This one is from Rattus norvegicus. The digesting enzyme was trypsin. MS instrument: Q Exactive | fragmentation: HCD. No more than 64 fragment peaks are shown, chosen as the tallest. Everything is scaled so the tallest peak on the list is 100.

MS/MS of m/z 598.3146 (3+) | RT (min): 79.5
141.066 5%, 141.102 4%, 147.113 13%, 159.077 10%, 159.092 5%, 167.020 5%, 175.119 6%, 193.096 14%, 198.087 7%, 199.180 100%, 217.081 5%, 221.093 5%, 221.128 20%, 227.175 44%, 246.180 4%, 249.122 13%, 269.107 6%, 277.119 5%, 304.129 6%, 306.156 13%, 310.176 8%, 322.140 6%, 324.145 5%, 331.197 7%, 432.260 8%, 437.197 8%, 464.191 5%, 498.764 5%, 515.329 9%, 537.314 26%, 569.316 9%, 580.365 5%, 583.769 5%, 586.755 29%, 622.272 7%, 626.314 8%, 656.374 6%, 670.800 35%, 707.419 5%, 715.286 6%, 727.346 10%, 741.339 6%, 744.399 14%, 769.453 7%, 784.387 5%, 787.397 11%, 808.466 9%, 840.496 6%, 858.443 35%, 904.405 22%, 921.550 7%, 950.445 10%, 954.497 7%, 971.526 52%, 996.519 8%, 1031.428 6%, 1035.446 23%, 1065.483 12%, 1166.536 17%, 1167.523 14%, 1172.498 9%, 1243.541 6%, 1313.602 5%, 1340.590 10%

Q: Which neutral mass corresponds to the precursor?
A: The neutral mass is 1791.922 Da, from (m/z − 1.00728) × 3.

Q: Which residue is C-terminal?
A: Residue: lysine (K).

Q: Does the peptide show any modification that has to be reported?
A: No, none to report.

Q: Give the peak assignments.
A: y1+ (147.113); a2+ (199.180); internal DT (217.081); b2+ (227.175); internal HM (269.107); internal PAH (306.156); y2+ (310.176); internal PAHM (437.197); y9++ (586.755); y10++ (622.272); y5+ (626.314); y11++ (670.800); internal PAHMYD (715.286); y12++ (727.346); y6+ (741.339); y7+ (904.405); y8+ (1035.446); y9+ (1172.498); y10+ (1243.541); y11+ (1340.590)

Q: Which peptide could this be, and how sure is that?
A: LILLPAHMYDTTNYK
Probability correct: 0.99
Other contenders: none close

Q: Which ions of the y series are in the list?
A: y1, y2, y5, y6, y7, y8, y9, y10, y11 and y12.